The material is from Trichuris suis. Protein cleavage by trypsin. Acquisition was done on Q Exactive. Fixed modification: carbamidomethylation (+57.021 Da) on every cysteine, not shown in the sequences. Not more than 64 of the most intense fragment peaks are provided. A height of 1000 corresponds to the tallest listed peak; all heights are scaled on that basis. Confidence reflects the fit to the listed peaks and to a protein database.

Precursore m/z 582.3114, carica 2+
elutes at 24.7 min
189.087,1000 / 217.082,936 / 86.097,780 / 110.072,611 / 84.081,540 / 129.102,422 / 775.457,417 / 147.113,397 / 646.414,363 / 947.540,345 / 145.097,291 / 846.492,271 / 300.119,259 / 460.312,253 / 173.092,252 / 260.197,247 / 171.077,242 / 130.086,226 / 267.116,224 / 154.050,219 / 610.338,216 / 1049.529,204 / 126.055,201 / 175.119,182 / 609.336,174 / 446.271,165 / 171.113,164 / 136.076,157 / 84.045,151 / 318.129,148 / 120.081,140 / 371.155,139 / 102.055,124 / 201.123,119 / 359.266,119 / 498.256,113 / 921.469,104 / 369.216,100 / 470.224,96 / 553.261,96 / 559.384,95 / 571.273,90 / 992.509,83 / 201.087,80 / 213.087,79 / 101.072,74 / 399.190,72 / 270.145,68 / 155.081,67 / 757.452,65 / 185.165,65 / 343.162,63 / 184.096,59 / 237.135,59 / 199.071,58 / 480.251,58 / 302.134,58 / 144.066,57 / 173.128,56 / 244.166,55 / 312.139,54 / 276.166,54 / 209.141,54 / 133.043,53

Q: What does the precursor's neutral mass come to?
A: 1162.608 Da, i.e. (m/z − 1.00728) × 2.

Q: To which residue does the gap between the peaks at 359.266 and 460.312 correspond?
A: The residue matching the gap of 101.046 is threonine (T), residue mass 101.048.

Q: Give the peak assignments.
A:
m/z 147.113: y1
m/z 260.197: y2
m/z 359.266: y3
m/z 460.312: y4
m/z 559.384: y5
m/z 646.414: y6
m/z 775.457: y7
m/z 846.492: y8
m/z 947.540: y9
m/z 217.082: b2
m/z 318.129: b3
m/z 129.102: y1-18
m/z 130.086: y1-17
m/z 757.452: y7-18
m/z 199.071: b2-18
m/z 300.119: b3-18
m/z 371.155: b4-18
m/z 189.087: a2
m/z 145.097: int. TA-28
m/z 155.081: int. TA-18
m/z 173.092: int. TA
m/z 173.128: int. VT-28
m/z 201.087: int. AE
m/z 201.123: int. VT
m/z 302.134: int. ETA
m/z 84.045: imm E-18
m/z 84.081: imm K-17
m/z 86.097: imm L/I
m/z 102.055: imm E

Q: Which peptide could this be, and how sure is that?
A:
#1 SETAESVTVIK (near certain)

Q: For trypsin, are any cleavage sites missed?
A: The peptide contains none.

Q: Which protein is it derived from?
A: T-complex protein 1 subunit beta (M513_04948, A0A085MAC5), residues 197 to 207; number of other genes with the same peptide: 1.

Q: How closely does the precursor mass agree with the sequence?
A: The calculated m/z is 582.3113, so the error is +0.1 ppm.

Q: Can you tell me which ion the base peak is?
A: For m/z 189.087, the assignment is a2: the first 2 residues (SE), charge 1+, minus CO.